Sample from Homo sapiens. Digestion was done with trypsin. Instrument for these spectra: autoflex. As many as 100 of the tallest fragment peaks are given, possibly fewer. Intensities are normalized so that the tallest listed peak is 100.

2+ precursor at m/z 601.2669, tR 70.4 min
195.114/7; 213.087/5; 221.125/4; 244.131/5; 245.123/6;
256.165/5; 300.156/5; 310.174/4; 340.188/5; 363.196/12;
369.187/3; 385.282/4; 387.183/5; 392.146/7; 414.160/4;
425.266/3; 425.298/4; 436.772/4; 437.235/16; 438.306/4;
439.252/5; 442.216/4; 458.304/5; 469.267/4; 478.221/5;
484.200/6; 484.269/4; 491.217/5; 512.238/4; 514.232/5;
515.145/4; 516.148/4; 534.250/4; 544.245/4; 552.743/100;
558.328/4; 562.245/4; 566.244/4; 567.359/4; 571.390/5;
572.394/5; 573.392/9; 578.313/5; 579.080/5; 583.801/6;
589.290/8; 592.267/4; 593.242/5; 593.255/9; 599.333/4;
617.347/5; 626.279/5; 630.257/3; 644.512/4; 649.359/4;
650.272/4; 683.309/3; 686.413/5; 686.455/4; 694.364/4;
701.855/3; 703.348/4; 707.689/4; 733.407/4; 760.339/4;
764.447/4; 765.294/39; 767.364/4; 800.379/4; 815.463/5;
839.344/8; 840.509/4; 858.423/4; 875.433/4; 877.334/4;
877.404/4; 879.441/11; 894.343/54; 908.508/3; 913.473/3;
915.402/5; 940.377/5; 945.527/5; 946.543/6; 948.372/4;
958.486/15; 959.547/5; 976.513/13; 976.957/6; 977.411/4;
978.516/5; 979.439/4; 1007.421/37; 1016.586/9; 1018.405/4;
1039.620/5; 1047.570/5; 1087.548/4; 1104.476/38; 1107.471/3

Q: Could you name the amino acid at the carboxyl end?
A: Arginine [R].

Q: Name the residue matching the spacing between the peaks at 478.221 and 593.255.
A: Subtraction gives 115.034, which matches the residue mass of aspartate (D) (115.027).

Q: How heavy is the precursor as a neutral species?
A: Taking the proton mass 1.00728 off the m/z and then multiplying by 2 gives 1200.519 Da.

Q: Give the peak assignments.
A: 363.20 -> y3 +TSR | 478.22 -> y4 +D | 593.26 -> y5 +D | 765.29 -> y7 +GD | 894.34 -> y8 +E | 1007.42 -> y9 +L | 1104.48 -> y10 +P | 552.74 -> y10^2 | 195.11 -> b2 +PP | 437.24 -> b4 +LE | 839.34 -> b8 | 940.38 -> b9 +T | 245.12 -> y2-NH3 | 877.33 -> y8-NH3 | 592.27 -> p-H2O^2 | 300.16 -> LEG internal

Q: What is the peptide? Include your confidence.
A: PPLEGDDDTSR
Assignment confidence: 99%

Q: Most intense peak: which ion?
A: The signal at m/z 552.743 is annotated y10^2: the last 10 residues (PLEGDDDTSR), charge 2+.

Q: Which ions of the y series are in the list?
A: y3, y4, y5, y7, y8, y9 and y10.

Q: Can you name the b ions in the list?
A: b2, b4, b8 and b9.

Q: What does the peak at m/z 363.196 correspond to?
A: The signal at m/z 363.196 corresponds to y3, namely the last 3 residues (TSR), charge 1+.